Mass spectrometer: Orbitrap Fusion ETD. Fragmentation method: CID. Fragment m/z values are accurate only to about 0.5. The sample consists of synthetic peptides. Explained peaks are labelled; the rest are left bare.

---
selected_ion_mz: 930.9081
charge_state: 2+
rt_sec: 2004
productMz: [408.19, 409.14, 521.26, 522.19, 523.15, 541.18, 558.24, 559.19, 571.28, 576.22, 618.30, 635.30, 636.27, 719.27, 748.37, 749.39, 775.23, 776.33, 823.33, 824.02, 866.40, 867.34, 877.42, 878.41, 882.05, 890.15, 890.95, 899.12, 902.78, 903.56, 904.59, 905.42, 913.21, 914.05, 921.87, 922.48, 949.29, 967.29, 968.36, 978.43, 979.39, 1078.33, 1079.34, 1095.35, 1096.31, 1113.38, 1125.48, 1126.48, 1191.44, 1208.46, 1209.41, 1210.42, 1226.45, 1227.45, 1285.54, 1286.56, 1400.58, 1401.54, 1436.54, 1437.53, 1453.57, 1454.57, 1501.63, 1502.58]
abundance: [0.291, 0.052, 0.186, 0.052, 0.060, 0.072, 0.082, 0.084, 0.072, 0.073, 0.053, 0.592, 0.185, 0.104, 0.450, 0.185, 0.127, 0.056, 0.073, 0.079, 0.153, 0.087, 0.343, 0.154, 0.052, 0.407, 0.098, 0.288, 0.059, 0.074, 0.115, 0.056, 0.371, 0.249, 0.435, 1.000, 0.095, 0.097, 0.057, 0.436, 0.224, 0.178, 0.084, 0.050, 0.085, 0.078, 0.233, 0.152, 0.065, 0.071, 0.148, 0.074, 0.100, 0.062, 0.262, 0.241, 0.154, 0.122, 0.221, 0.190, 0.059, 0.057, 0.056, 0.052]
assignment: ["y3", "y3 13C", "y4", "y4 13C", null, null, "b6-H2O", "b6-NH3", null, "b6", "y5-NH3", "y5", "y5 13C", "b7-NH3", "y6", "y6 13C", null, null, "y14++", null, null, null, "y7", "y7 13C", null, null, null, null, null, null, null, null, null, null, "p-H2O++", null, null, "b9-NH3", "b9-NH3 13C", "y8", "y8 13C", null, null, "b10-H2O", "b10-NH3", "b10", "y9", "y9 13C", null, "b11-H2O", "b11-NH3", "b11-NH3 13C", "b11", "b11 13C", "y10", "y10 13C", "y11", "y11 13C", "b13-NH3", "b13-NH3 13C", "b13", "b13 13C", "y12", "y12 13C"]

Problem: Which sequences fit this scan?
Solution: QSGSTDC(cam)FTELNIM(ox)NK (confidence 99%)

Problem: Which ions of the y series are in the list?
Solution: y3, y4, y5, y6, y7, y8, y9, y10, y11, y12 and y14.

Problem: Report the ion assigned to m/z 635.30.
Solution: The peak at m/z 635.30 belongs to y5, i.e. the last 5 residues (NIMNK), charge 1+.

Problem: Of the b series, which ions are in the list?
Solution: b6, b10, b11 and b13.